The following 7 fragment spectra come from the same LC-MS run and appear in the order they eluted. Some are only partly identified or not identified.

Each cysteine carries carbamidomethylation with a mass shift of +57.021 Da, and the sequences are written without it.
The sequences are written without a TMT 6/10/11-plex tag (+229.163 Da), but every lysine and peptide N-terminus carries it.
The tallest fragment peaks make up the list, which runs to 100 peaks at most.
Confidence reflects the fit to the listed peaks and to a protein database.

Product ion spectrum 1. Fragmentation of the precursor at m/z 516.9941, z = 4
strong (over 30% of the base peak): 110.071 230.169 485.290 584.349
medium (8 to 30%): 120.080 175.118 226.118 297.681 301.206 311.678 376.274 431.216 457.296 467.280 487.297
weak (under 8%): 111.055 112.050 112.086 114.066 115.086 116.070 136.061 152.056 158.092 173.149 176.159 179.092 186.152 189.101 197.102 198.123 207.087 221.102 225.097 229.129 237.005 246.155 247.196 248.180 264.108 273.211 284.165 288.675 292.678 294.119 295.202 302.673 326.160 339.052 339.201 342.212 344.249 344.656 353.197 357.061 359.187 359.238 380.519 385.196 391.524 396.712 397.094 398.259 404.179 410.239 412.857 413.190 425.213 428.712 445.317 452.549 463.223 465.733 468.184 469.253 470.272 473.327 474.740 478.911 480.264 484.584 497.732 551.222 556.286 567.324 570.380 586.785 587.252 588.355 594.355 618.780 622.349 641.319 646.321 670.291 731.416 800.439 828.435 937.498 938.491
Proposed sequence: APSHM(+15.99)SSSHS(+79.97)FPQLAR
Confidence: strong, 95%
Molecular formula: C82[13C]4H135N25[15N]O29PS
Calculated monoisotopic mass: 2063.9451 Da
Mass error: +1.1 ppm
Peak labels: 110.071: imm H, 112.086: imm R-NH3, 120.080: imm F, 158.092: y1-NH3, 175.118: y1, 197.102: int(SH-CO), 198.123: int(PQ-CO), 207.087: int(SH-H2O), 225.097: int(SH), 226.118: int(PQ), 229.129: y2-NH3, 230.169: whole tag, 246.155: y2, 273.211: a1, 284.165: y5-NH3²⁺, 292.678: y5²⁺, 301.206: b1, 302.673: b4-H2O²⁺, 311.678: b4²⁺, 339.201: int(PQL), 342.212: y3-NH3, 359.238: y3, 385.196: b5²⁺, 398.259: b2, 410.239: int(PQLA), 428.712: b6²⁺, 457.296: a3, 463.223: b7-H2O²⁺, 467.280: b3-H2O, 469.253: y8-H3PO4²⁺, 470.272: y4-NH3, 485.290: b3, 487.297: y4, 556.286: y10-H3PO4²⁺, 567.324: y5-NH3, 584.349: y5, 594.355: a4, 618.780: b10-H3PO4²⁺, 622.349: b4, 731.416: y6, 800.439: y7-H3PO4, 937.498: y8-H3PO4

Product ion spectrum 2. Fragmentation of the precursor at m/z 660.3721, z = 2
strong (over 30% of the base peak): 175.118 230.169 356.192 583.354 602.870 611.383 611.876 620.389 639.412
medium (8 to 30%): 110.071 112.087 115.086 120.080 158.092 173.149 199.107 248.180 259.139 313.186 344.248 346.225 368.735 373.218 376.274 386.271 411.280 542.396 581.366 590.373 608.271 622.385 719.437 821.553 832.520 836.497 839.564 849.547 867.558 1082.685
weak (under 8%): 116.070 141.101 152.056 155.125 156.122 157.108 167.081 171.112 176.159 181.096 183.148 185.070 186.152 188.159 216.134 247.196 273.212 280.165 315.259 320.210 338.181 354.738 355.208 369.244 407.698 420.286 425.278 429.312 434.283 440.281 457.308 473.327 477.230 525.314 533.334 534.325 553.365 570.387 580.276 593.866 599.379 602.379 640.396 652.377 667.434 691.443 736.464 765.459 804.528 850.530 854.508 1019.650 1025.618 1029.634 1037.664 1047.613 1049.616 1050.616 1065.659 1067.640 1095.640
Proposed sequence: RALS(+79.97)PLPTR
Confidence: very strong, 99%
Molecular formula: C52[13C]4H100N16[15N]O17P
Calculated monoisotopic mass: 1318.7325 Da
Mass error: -2.2 ppm
Peak labels: 112.087: imm R-NH3, 157.108: y1-H2O, 158.092: y1-NH3, 175.118: y1, 230.169: whole tag, 259.139: y2-NH3, 320.210: b4-H3PO4²⁺, 355.208: y3-H2O, 356.192: y3-NH3, 368.735: b5-H3PO4²⁺, 373.218: y3, 386.271: b1, 425.278: b6-H3PO4²⁺, 429.312: a2, 440.281: b2-NH3, 457.308: b2, 542.396: a3, 553.365: b3-NH3, 570.387: b3, 583.354: y5, 611.383: p-H3PO4²⁺, 639.412: b4-H3PO4, 652.377: y6-H3PO4, 736.464: b5-H3PO4, 765.459: y7-H3PO4, 836.497: y8-H3PO4, 849.547: b6-H3PO4

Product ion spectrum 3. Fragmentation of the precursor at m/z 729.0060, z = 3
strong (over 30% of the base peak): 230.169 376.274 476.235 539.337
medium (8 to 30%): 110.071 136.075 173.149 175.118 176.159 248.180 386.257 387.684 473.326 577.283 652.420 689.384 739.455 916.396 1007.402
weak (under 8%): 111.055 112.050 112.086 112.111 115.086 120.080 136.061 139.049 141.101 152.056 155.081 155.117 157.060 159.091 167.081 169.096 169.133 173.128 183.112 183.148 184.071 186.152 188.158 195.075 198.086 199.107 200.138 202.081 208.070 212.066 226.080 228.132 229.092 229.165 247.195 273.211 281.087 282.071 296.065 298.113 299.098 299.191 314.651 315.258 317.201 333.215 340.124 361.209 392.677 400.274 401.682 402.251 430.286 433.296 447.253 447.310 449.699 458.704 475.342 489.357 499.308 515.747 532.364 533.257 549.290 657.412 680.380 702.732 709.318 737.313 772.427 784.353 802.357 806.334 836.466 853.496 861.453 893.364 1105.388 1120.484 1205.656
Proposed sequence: MDTCS(+79.97)SNLNNSIYK
Confidence: moderate, 65%
Other possibilities: MDTCSS(+79.97)NLNNSIYK [very weak, 30%]
Same sequence; the site is what is uncertain.
Peak labels for the first candidate: 136.075: imm Y, 230.169: whole tag, 333.215: a1, 361.209: b1, 376.274: y1, 476.235: b2, 539.337: y2, 549.290: a3, 577.283: b3, 652.420: y3, 709.318: a4, 737.313: b4, 739.455: y4, 806.334: b5-H3PO4, 836.466: y5-NH3, 853.496: y5, 893.364: b6-H3PO4, 1007.402: b7-H3PO4, 1105.388: b7, 1120.484: b8-H3PO4

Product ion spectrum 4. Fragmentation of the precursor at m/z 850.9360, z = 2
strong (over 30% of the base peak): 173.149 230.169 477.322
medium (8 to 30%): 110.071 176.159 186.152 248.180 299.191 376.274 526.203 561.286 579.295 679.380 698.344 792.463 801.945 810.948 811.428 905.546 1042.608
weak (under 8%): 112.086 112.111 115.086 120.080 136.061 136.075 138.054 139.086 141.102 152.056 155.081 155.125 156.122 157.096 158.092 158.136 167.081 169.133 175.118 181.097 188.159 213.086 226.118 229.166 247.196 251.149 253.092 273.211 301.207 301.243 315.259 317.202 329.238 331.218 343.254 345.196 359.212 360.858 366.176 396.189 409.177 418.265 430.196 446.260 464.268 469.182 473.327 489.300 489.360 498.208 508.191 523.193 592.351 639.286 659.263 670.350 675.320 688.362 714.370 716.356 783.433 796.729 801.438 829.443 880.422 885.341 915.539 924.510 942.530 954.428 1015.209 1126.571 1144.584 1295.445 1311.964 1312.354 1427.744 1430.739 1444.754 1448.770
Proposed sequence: S(+79.97)FDHLISDTK
Confidence: very strong, 99%
Molecular formula: C67[13C]8H120N15[15N]2O25P
Calculated monoisotopic mass: 1699.8588 Da
Mass error: -0.8 ppm
Peak labels: 110.071: imm H, 120.080: imm F, 230.169: whole tag, 366.176: int(DHL), 376.274: y1, 446.260: b2-H3PO4, 477.322: y2, 561.286: b3-H3PO4, 592.351: y3, 659.263: b3, 679.380: y4, 698.344: b4-H3PO4, 792.463: y5, 801.945: p-H3PO4²⁺, 811.428: b5-H3PO4, 905.546: y6, 924.510: b6-H3PO4, 1042.608: y7, 1126.571: b8-H3PO4

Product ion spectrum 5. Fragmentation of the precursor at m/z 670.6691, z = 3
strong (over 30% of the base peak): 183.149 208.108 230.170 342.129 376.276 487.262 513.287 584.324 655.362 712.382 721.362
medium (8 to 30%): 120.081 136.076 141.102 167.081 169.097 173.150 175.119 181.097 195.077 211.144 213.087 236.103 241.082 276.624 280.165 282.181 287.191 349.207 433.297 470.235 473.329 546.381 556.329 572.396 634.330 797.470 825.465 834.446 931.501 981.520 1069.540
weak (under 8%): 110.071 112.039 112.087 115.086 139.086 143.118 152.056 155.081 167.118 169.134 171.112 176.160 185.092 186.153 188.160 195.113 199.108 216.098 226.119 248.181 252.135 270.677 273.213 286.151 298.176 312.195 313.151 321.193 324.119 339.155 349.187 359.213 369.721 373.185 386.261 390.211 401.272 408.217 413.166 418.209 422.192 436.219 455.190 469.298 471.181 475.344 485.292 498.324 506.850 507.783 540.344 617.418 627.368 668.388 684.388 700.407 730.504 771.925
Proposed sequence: GPEAAGLSS(+79.97)PLSFPSQR
Confidence: moderate, 75%
Other possibilities: GPEAAGLS(+79.97)SPLSFPSQR [very weak, 20%]
Same sequence; the site is what is uncertain.
Peak labels for the first candidate: 112.087: imm R-NH3, 120.081: imm F, 175.119: y1, 230.170: whole tag, 280.165: int(PLS-H2O), 286.151: y2-NH3, 287.191: b1, 298.176: int(PLS), 313.151: int(PSQ), 373.185: y3-NH3, 390.211: y3, 470.235: y4-NH3, 485.292: a3, 487.262: y4, 513.287: b3, 556.329: a4, 584.324: b4, 627.368: a5, 634.330: y5, 655.362: b5, 684.388: a6, 712.382: b6, 721.362: y6, 797.470: a7, 825.465: b7, 834.446: y7, 931.501: y8, 981.520: b9-H3PO4

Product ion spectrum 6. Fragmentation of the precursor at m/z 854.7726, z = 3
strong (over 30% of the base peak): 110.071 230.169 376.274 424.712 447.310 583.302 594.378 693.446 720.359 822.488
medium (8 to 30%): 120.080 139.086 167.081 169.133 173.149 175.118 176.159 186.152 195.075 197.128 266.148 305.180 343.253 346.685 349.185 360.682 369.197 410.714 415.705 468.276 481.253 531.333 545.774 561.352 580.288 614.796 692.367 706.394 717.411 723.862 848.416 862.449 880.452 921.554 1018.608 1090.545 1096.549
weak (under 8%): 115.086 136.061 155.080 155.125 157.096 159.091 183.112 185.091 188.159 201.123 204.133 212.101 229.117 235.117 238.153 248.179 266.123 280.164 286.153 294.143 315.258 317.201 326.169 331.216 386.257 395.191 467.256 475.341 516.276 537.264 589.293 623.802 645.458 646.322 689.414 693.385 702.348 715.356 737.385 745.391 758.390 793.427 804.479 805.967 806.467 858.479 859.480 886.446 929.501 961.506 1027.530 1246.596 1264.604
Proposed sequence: THDHQLESSLS(+79.97)PVEVFAK
Confidence: weak, 45%
Other possibilities: THDHQLESS(+79.97)LSPVEVFAK [very weak, 25%]; THDHQLES(+79.97)SLSPVEVFAK [very weak, 25%]
Same sequence; the site is what is uncertain.
Peak labels for the first candidate: 110.071: imm H, 120.080: imm F, 169.133: int(PV-CO), 183.112: int(SL-H2O), 197.128: int(PV), 201.123: int(SL), 229.117: int(VE), 230.169: whole tag, 266.123: int(HQ), 326.169: int(PVE), 331.216: b1, 360.682: b4²⁺, 376.274: y1, 415.705: b5-H2O²⁺, 424.712: b5²⁺, 447.310: y2, 468.276: b2, 481.253: b6²⁺, 537.264: b7-NH3²⁺, 545.774: b7²⁺, 580.288: b8-H2O²⁺, 583.302: b3, 589.293: b8²⁺, 594.378: y3, 623.802: b9-H2O²⁺, 692.367: a4, 693.446: y4, 702.348: b4-H2O, 720.359: b4, 723.862: b11-H3PO4²⁺, 804.479: y5-H2O, 822.488: y5, 848.416: b5, 886.446: b14-H3PO4²⁺, 921.554: y6, 961.506: b6, 1018.608: y7, 1090.545: b7, 1246.596: b9-H2O, 1264.604: b9

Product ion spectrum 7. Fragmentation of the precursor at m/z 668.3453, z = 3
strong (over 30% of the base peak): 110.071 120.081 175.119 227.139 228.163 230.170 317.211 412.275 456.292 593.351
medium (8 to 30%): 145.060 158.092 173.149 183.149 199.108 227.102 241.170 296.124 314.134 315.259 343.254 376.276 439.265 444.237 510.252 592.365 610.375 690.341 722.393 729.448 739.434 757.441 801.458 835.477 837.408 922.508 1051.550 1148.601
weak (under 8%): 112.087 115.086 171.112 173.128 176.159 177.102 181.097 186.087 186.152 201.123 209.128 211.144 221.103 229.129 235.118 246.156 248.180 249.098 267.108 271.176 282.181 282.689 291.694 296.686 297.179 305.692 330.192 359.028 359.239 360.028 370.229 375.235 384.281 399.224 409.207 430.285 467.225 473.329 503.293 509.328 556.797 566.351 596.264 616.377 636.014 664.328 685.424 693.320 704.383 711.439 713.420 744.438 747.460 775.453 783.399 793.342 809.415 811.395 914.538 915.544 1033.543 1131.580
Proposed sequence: LS(+79.97)PTFPESIEHPLAR
Confidence: very strong, 99%
Molecular formula: C85[13C]4H141N21[15N]O28P
Calculated monoisotopic mass: 2002.0128 Da
Mass error: +0.6 ppm
Peak labels: 110.071: imm H, 112.087: imm R-NH3, 120.081: imm F, 158.092: y1-NH3, 171.112: int(PT-CO), 173.128: int(SI-CO), 175.119: y1, 181.097: int(PT-H2O), 183.149: int(PL-CO), 199.108: int(PT), 201.123: int(SI), 211.144: int(PL), 227.102: int(PE), 229.129: y2-NH3, 230.170: whole tag, 235.118: int(HP), 246.156: y2, 249.098: int(EH-H2O), 267.108: int(EH), 282.181: int(PLA), 296.124: int(PES-H2O), 297.179: y5²⁺, 314.134: int(PES), 315.259: a1, 343.254: b1, 359.239: y3, 412.275: b2-H3PO4, 439.265: y4-NH3, 456.292: y4, 467.225: int(SIEH), 509.328: b3-H3PO4, 510.252: b2, 593.351: y5, 610.375: b4-H3PO4, 690.341: b4-H2O, 693.320: int(PESIEH), 704.383: y6-H2O, 722.393: y6, 757.441: b5-H3PO4, 835.477: y7, 837.408: b5-H2O, 922.508: y8, 1033.543: y9-H2O, 1051.550: y9, 1131.580: y10-NH3, 1148.601: y10

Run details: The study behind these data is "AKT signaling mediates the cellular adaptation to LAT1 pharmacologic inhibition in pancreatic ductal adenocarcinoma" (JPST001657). Biological source: Homo sapiens. Peptides were generated by digestion with trypsin. The experiment used Q Exactive as its mass spectrometer.